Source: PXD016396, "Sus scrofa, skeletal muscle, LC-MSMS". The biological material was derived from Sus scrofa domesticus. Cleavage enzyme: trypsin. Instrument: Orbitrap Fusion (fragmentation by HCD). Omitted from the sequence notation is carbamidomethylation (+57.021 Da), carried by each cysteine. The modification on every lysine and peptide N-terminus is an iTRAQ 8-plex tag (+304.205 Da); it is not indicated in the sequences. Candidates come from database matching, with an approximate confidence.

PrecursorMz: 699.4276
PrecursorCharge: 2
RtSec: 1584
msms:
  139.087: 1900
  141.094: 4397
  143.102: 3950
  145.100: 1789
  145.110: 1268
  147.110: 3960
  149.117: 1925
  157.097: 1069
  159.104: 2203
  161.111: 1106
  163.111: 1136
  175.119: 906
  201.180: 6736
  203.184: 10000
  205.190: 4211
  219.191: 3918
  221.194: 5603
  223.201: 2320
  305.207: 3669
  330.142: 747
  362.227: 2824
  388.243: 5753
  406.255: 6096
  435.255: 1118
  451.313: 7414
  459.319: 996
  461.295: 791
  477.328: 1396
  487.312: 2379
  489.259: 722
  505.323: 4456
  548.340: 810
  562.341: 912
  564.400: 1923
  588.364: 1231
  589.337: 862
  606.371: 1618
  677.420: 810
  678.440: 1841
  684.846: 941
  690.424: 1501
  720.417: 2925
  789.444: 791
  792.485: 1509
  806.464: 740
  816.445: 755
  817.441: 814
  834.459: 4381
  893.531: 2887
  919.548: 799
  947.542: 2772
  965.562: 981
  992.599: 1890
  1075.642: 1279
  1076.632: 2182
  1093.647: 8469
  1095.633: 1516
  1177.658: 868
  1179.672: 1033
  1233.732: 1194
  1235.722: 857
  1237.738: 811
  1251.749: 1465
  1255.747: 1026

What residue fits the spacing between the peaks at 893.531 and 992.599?
Gap of 99.068 observed, consistent with residue mass 99.068 for valine (V).

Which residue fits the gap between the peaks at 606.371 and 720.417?
The difference is 114.046, which corresponds to asparagine (N), residue mass 114.043.

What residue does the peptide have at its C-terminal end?
K, that is, lysine.

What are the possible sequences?
- TVTNNLK (99%)

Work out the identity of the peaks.
451.313: y1, 406.255: b1, 505.323: b2, 834.459: b5, 720.417: b4, 893.531: y5, 947.542: b6, 487.312: b2-H2O, 564.400: y2, 992.599: y6, 678.440: y3, 606.371: b3, 792.485: y4, 690.424: p-H2O 2+, 477.328: a2, 588.364: b3-H2O, 919.548: a6, 816.445: b5-H2O, 330.142: TNN internal, 806.464: a5